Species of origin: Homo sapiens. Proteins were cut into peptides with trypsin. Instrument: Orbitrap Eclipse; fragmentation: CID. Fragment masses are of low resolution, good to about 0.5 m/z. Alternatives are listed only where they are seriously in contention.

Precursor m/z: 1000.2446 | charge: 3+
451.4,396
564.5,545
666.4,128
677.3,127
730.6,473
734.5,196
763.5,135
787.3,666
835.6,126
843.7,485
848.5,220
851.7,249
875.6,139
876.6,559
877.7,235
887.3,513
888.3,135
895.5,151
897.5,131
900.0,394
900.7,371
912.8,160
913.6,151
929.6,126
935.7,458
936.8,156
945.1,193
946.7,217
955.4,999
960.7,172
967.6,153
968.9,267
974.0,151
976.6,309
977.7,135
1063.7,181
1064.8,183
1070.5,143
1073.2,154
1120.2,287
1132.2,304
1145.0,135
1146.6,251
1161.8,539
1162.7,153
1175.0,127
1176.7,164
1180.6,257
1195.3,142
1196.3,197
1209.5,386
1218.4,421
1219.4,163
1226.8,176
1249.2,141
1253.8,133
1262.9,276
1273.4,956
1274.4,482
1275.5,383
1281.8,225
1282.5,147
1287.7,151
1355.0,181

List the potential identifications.
(tmtpro)-IITMLPTSINAIEAYSGANGILK(tmtpro) (0.99)

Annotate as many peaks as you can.
787.3: b12^2
876.6: b5
564.5: y2
1161.8: b20^2 or b8
887.3: b14^2
730.6: b11^2
1218.4: b21^2
451.4: y1
1209.5: b21-H2O^2
976.6: y7
968.9: b15^2
851.7: b13^2
877.7: b5+i
848.5: y5
734.5: y4
1063.7: y8
1226.8: y9
763.5: b4
977.7: y7+i

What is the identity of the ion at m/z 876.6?
m/z: 876.6 | Ion: b5 | Description: the first 5 residues (IITML), charge 1+

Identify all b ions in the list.
b4, b5, b11, b12, b13, b14, b15 and b21.

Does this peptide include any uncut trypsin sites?
No missed cleavages.